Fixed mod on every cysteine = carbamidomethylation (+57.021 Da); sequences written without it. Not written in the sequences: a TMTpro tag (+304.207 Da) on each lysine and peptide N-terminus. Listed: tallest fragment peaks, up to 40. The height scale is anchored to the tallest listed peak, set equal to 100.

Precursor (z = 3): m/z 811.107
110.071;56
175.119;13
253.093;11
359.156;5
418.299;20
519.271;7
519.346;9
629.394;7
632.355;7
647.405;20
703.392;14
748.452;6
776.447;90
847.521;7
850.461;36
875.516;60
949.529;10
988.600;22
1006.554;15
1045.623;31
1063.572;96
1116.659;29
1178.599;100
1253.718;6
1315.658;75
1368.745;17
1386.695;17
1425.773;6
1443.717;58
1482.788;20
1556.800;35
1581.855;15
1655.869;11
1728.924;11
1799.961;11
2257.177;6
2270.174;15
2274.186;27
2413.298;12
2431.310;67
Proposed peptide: ITQEVLGAHDGGVFALCALR - very high
Modified residues: only the fixed ones; Elemental formula: C101[13C]7H176N28[15N]2O31S; Share of listed intensity explained: 95%; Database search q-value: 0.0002; From protein: Echinoderm microtubule-associated protein-like 2 (Eml2, Q6P6T4); Position in protein: 285-304; Organism: Rattus norvegicus; Measured neutral mass: 2430.299 Da
Matched peaks: immonium H at 110.07 | y1 at 175.12 | internal HD at 253.09 | internal TQE at 359.16 | b1 at 418.30 | y4 at 519.27 | b2 at 519.35 | b3-H2O at 629.39 | y5 at 632.36 | b3 at 647.41 | y6 at 703.39 | a4 at 748.45 | b4 at 776.45 | a5 at 847.52 | y7 at 850.46 | b5 at 875.52 | y8 at 949.53 | b6 at 988.60 | y9 at 1006.55 | b7 at 1045.62 | y10 at 1063.57 | b8 at 1116.66 | y11 at 1178.60 | b9 at 1253.72 | y12 at 1315.66 | b10 at 1368.75 | y13 at 1386.70 | b11 at 1425.77 | y14 at 1443.72 | b12 at 1482.79 | y15 at 1556.80 | b13 at 1581.86 | y16 at 1655.87 | b14 at 1728.92 | b15 at 1799.96 | prec at 2431.31

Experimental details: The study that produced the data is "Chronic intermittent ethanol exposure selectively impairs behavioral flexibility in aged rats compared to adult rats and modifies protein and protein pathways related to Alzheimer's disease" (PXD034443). The sample comes from Rattus norvegicus. The proteins were cleaved with trypsin. Note that the instrument was Q Exactive HF.